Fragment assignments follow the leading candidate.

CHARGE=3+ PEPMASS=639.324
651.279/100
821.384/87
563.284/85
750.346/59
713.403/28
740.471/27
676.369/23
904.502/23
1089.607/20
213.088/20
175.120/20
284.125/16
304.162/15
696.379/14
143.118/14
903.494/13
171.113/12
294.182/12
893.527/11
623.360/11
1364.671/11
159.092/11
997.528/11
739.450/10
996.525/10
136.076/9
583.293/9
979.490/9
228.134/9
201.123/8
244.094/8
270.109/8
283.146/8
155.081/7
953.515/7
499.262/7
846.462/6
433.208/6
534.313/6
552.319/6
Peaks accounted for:
y1 +R	175.120
y2 +E	304.162
y3 +E	433.208
y5 +SM	651.279
y6 +V	750.346
y7 +A	821.384
b5	713.403
b8 +PDA	996.525
b4-17	583.293
b5-17	696.379
b8-17	979.490
AV-28 internal	143.118
AV internal	171.113
PD internal	213.088
PDA internal	284.125
imm W	159.092
b8+i	997.528
Best candidate: WLEK[+43.0058]LPDAVAVSMEER
Confidence: fair, 75%
Lower-ranked matches: [+43.0058]-WLEKLPDAVAVSMEER (speculative, 10%)
Too few site-determining ions to place the modification firmly.
Organism: Enterobacter cloacae | Observed mass: 1914.950 Da

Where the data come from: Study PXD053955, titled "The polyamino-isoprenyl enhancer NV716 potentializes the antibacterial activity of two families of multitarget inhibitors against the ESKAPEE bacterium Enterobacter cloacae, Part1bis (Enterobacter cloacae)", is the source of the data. The sample is from Enterobacter cloacae. The sample: strain: ATCC 23355; material: cell lysate; extract: streptavidin enrichment of click-labelled proteins. The proteins underwent trypsin digestion. The mass spectrometer used for acquisition was Q Exactive Plus. The software merged each recognised isotope cluster into one peak at charge 1.